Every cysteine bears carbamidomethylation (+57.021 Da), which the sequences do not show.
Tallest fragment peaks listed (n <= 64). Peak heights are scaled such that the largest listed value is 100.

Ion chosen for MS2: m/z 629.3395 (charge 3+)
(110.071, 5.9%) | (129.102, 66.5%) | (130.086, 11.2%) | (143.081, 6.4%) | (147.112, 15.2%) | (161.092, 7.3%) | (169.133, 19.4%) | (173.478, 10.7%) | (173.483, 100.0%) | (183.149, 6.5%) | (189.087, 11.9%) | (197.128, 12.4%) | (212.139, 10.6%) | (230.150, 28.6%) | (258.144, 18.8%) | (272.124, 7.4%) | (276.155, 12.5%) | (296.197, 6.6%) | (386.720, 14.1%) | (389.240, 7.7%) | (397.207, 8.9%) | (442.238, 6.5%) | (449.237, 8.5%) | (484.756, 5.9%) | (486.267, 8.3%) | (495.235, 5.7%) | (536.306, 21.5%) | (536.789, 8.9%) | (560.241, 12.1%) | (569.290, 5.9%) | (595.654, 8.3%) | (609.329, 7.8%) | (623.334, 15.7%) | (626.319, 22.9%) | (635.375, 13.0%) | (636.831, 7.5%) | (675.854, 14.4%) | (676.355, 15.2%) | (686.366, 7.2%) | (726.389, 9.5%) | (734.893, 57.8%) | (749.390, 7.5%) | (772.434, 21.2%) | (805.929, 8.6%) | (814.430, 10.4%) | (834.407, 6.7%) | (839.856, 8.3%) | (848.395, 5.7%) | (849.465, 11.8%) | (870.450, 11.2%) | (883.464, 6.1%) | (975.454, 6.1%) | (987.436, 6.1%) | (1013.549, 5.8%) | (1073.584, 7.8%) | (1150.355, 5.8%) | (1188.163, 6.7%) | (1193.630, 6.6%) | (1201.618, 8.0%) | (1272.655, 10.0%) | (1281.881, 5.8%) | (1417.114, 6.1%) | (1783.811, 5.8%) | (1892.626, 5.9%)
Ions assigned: 110.071 [immonium H], 129.102 [y1-H2O], 130.086 [y1-NH3], 147.112 [y1], 161.092 [a2], 169.133 [int(PV-CO)], 189.087 [b2], 197.128 [int(PV)], 212.139 [int(TK-H2O)], 230.150 [int(TK)], 258.144 [b5 2+], 272.124 [b3-H2O], 276.155 [y2], 386.720 [y6 2+], 389.240 [y3], 397.207 [int(PVAE)], 442.238 [y7-NH3 2+], 449.237 [b9-H2O 2+], 484.756 [b10-H2O 2+], 486.267 [y8 2+], 536.306 [y4], 536.789 [y9 2+], 569.290 [int(PVAETA)], 595.654 [y16 3+], 623.334 [p-H2O 3+], 626.319 [b12 2+], 635.375 [y5], 636.831 [y11 2+], 675.854 [b13 2+], 676.355 [b13 2+ iso1], 686.366 [y12 2+], 734.893 [y13 2+], 749.390 [b14 2+], 772.434 [y6], 805.929 [b15 2+], 814.430 [b8], 849.465 [y15 2+], 870.450 [b16 2+], 883.464 [y7-NH3], 1201.618 [y10], 1272.655 [y11]
Plausible peptides:
1. TSTKPVAETAQHVFIEK (very high, 99%)
Mods: none
Chemical formula: C84H136N22O27
Theoretical neutral mass: 1884.9945 Da
Mass error: +1.1 ppm
Intensity explained: 70%
Species: Chlamydomonas reinhardtii
Precursor neutral mass: 1884.997 Da
Residues whose order the peaks leave open: T3-K4, A10-Q11

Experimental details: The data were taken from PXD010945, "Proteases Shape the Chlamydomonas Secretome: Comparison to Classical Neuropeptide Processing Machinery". The biological source of the sample is Chlamydomonas reinhardtii. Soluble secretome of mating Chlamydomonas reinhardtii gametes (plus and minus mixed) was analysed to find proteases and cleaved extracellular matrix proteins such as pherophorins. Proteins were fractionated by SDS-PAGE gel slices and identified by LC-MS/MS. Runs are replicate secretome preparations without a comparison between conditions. Conditions of this sample: material: soluble secretome of mating gametes; extract: SDS-PAGE gel slice, tryptic digest. The protease used was trypsin. Instrument = Orbitrap Fusion; fragmentation = HCD.